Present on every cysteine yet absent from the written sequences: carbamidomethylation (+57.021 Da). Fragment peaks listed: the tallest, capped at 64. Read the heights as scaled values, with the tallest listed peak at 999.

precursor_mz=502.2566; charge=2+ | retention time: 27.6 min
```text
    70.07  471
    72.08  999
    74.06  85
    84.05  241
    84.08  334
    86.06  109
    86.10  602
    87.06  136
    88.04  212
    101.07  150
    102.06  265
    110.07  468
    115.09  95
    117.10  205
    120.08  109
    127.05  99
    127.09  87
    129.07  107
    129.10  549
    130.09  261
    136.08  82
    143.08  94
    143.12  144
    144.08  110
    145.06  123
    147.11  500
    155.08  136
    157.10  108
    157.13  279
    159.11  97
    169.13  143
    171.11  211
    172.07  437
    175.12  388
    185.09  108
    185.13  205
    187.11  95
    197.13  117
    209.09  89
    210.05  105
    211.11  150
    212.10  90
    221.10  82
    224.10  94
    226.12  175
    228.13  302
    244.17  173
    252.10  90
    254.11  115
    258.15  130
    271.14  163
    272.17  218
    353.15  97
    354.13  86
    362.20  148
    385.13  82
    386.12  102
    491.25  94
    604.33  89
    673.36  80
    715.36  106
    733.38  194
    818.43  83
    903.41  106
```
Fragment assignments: 72.08 is imm V, 86.10 is imm L/I, 129.10 is y1-H2O, 147.11 is y1, 172.07 is b2, 84.08 is imm K-NH3, 102.06 is imm E, 130.09 is y1-NH3, 84.05 is imm E-H2O, 733.38 is y6, 271.14 is b3, 101.07 is imm Q, 362.20 is y3, 87.06 is a1, 258.15 is y2-NH3, 254.11 is b3-NH3, 144.08 is a2, 715.36 is y6-H2O, 491.25 is y4, 604.33 is y5
Suggested sequence: NGVEIESQK
Confidence in the match: 0.99
Modifications: none | Elemental formula: C41H70N12O17 | Bonds covered: 6 of 8 | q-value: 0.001 | Protein: Neuroglian (sax-7, Q53U87) | Location: 383-391 | Protein's organism: Caenorhabditis elegans | Neutral mass: 1002.499 Da | Residues the ladder does not order: N1-G2, S7-Q8

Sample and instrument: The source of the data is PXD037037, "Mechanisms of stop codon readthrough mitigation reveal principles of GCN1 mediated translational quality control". The study's record names Caenorhabditis elegans and Homo sapiens. The enzyme used for digestion was trypsin. Setup: Q Exactive HF, HCD.